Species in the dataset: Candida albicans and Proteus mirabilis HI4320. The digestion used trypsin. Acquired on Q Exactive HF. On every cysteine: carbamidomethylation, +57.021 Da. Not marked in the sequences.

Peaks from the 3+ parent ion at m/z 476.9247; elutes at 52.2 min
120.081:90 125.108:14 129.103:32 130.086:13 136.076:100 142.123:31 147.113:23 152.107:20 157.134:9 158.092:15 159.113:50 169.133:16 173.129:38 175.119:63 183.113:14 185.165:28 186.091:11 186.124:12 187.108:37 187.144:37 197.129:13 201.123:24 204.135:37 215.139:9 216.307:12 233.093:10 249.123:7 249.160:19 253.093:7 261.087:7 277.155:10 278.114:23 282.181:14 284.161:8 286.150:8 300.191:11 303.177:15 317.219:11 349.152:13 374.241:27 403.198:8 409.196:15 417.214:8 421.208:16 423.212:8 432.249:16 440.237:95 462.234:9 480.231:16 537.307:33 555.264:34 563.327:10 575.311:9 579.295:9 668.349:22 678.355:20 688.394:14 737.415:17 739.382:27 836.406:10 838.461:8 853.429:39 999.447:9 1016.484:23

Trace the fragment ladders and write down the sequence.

The 3+ precursor ion, m/z 476.9247, has neutral mass 1427.752 Da.

Stepping through the y ions from the C-terminus, beginning from water plus a proton (19.018):
y1 175.119: +156.101 = R
y2 303.177: +128.058 = Q
y3 440.237: +137.060 = H
y4 555.264: +115.027 = D
y5 668.349: +113.085 = L/I
y6 739.382: +71.033 = A
y7 853.429: +114.047 = N
y8 1016.484: +163.055 = Y
MH+ minus the last y ion: 412.28 = an unassigned stretch

Stepping through the b ions from the N-terminus, beginning from a proton (1.007):
b2 201.123: +200.116 = possibly L/I + S, or T + V
b3 300.191: +99.068 = V

Given the precursor mass, the b ion at 300.191 and the y ion at 1016.484 break bonds that are 113.09 apart: L/I

From these steps alone: <200.116>VLYNALDHQR. Mass does not tell L from I, so L stands for either.

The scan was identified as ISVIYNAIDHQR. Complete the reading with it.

- IS: calculated 200.116, observed 200.116
Calculated mass 1427.752 Da; observed 1427.752 Da.

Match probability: 99%
Peaks accounted for:
175.119: y1+
303.177: y2+
440.237: y3+
555.264: y4+
668.349: y5+
739.382: y6+
853.429: y7+
1016.484: y8+
201.123: b2+
300.191: b3+
158.092: y1-NH3+
286.150: y2-NH3+
423.212: y3-NH3+
836.406: y7-NH3+
999.447: y8-NH3+
183.113: b2-H2O+
282.181: b3-H2O+
173.129: a2+
159.113: internal-SV-CO
187.108: internal-SV
249.160: internal-IY-CO
253.093: internal-DH
277.155: internal-IY
278.114: internal-YN
349.152: internal-YNA
136.076: immonium Y
Probably co-isolated: RHDAVLASGGLHIIGTER/4 at m/z 476.26, with b3+ 409.196, y4+ 462.234, b4+ 480.231, y5+ 575.311, b5+ 579.295, y6+ 688.394